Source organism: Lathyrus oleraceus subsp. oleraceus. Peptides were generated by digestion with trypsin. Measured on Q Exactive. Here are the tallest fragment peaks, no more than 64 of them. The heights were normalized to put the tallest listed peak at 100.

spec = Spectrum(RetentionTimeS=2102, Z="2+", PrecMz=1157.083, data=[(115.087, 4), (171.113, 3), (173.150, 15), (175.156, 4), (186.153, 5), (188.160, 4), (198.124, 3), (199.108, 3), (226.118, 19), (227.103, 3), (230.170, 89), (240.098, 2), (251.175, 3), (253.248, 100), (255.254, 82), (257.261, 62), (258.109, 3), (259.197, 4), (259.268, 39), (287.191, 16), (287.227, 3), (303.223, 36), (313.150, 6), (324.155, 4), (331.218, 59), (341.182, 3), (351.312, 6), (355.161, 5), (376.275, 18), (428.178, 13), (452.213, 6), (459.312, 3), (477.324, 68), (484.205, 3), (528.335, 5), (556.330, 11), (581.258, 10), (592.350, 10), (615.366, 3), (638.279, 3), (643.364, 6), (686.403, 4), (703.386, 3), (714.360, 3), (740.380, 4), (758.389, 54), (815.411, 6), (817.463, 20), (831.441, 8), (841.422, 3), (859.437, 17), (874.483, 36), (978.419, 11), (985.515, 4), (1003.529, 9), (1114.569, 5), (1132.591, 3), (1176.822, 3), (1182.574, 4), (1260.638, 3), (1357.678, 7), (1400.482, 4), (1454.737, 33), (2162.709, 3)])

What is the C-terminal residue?
K, that is, lysine.

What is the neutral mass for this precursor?
2312.151 Da, where the mass equals 2 times (m/z − 1.00728).

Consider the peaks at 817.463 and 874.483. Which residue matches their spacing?
The distance between the peaks is 57.020, which fits the residue mass of glycine (G), 57.021.

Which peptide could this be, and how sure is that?
[TMT6plex]-TPQSDTPPEQEGPQDTK[TMT6plex] (secure)

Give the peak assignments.
ion	m/z
y1	376.275
y2	477.324
y3	592.350
y5	817.463
y6	874.483
y7	1003.529
y9	1260.638
y10	1357.678
y11	1454.737
b1	331.218
b3	556.330
b4	643.364
b5	758.389
b6	859.437
b9	1182.574
y2-H2O	459.312
y4-NH3	703.386
y7-H2O	985.515
b5-H2O	740.380
b6-H2O	841.422
a1	303.223
a3	528.335
a4	615.366
a6	831.441
int TP-CO	171.113
int PQ-CO	198.124
int TP	199.108
int PQ	226.118
int PE	227.103
int EQ-H2O	240.098
int EQ	258.109
int PQS	313.150
int PPE	324.155
int PEQ	355.161
int PQSD	428.178
int PPEQ	452.213
int PEQE	484.205
int PPEQE	581.258
int PPEQEG	638.279
whole tag	230.170

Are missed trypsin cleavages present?
Zero missed sites.